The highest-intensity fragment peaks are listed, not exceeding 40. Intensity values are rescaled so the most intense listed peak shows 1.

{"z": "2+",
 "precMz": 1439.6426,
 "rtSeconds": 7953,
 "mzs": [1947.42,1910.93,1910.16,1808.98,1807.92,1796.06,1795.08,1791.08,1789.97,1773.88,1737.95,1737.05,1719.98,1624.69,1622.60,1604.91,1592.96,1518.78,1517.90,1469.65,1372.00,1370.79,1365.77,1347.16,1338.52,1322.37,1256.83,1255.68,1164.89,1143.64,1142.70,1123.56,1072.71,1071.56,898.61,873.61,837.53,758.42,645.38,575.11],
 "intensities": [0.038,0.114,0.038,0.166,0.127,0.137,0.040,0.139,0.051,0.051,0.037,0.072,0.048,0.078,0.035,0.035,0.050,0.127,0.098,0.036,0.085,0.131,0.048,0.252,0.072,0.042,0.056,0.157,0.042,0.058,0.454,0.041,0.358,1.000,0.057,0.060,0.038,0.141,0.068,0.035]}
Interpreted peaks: y5 (645.38); y6 (758.42); b8-NH3 (837.53); y7 (873.61); y9 (1071.56); y9 M+1 (1072.71); b11-H2O (1123.56); y10 (1142.70); y10 M+1 (1143.64); y11 (1255.68); y11 M+1 (1256.83); y12 (1370.79); y13 (1517.90); b16 (1737.05); b17-H2O (1789.97); b17-NH3 (1791.08); y16 (1795.08); b17 (1807.92); b17 M+1 (1808.98); y17 (1910.16)
Peptide call: GEPTLELNDDGGYFDLAPTDLGENC(+57.02)R(+10.01) - 90%
Mods: carbamidomethylation on C25 and a heavy SILAC label on R26
Chemical formula: C115[13C]6H182N28[15N]4O47S
Calculated monoisotopic mass: 2877.2639 Da
Mass error: +2.4 ppm
Share of listed intensity explained: 70%

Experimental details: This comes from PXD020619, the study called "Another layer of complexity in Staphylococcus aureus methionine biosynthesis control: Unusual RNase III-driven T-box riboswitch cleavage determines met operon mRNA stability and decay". Sample organism: Staphylococcus aureus subsp. aureus str. Newman. The study examines how a T-box riboswitch and RNase III/RNase J-mediated RNA decay control the methionine biosynthesis operon metICFE-mdh in Staphylococcus aureus. For proteomics, bacteria grown in chemically defined medium without methionine were given methionine and sampled over time, both for label-free protein quantification and for protein half-life determination by a SILAC-style heavy/light arginine and lysine medium switch. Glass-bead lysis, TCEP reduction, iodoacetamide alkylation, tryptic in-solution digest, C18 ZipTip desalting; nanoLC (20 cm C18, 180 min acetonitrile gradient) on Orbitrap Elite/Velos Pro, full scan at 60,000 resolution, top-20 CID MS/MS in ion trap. The peptides come from proteins digested with trypsin. Frag. method: CID. Fragment m/z values are accurate only to about 0.5.